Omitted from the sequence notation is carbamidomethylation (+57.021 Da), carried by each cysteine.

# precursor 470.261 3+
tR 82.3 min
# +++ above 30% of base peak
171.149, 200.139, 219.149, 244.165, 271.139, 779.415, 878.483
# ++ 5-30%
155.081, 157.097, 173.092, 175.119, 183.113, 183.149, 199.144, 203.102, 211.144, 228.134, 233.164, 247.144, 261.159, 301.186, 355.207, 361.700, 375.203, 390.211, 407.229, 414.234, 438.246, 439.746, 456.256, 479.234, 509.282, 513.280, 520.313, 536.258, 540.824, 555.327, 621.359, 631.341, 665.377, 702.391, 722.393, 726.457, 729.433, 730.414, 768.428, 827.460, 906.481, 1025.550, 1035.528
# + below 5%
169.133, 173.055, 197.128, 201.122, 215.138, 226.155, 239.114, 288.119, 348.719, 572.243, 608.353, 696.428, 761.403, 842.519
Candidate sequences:
1. GVNIFVGGGVAHGPK	secure, 99%
PTMs: none; Explained intensity: 62%; Bonds covered: 12 of 14; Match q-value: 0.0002; Protein's organism: Aquifex aeolicus; Precursor neutral mass: 1407.761 Da; Residues the ladder does not order: G1-V2, P14-K15
Peak annotations: internal-GP = 155.081 | b2 = 157.097 | internal-NI-CO = 200.139 | internal-FV-CO = 219.149 | y2-H2O = 226.155 | internal-NI = 228.134 | internal-IF-CO = 233.164 | y2 = 244.165 | internal-FV = 247.144 | internal-IF = 261.159 | b3 = 271.139 | y3 = 301.186 | y8++ = 361.700 | internal-NIF = 375.203 | y9++ = 390.211 | y4 = 438.246 | y10++ = 439.746 | y5 = 509.282 | y11++ = 513.280 | y6 = 608.353 | y7 = 665.377 | y8 = 722.393 | y9 = 779.415 | y10 = 878.483 | y11 = 1025.550

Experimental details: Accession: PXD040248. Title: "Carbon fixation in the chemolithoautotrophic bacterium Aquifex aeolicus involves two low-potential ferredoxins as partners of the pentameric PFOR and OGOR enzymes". In terms of species, the sample is from Aquifex aeolicus. Recorded for this sample: strain: VF5; material: cells; medium: SME mineral medium with thiosulfate under H2/CO2; time: late exponential phase; extract: total protein extract (5% SDS), S-Trap digestion. Proteolysis: trypsin. Acquisition details: instrument Q Exactive, fragmentation HCD.